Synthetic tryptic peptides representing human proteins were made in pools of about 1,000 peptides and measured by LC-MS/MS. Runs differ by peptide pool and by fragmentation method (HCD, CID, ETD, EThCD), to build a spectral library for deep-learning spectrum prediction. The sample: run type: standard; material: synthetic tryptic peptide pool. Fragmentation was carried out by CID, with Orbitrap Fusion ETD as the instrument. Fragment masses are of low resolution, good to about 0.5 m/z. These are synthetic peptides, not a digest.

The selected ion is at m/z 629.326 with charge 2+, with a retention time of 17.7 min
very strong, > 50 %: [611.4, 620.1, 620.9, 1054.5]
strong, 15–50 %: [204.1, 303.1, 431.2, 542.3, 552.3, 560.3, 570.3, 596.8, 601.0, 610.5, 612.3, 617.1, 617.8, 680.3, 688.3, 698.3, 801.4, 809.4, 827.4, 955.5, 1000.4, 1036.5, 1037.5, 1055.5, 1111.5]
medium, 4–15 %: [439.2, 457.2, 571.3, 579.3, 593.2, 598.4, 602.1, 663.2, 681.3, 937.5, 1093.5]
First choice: EKAQLQEQVGQ, probability 99%
Mods: none
Formula: C52H88N16O20
Theoretical neutral mass: 1256.6361 Da
Share of listed intensity explained: 68%
Bond coverage: 8 of 10
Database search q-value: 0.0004
Neutral mass: 1256.637 Da
Peak annotations:
ion	m/z
y2	204.1
y3	303.1
y4	431.2
y5	560.3
y6	688.3
y7	801.4
y9	1000.4
b4	457.2
b5	570.3
b6	698.3
b7	827.4
b8	955.5
b9	1054.5
b10	1111.5
b4-18	439.2
b5-18	552.3
b6-18	680.3
b7-18	809.4
b8-18	937.5
b9-18	1036.5
b10-18	1093.5
a5 or y5-18	542.3
prec-18^2+	620.1
b5 M+1	571.3
b9 M+1	1055.5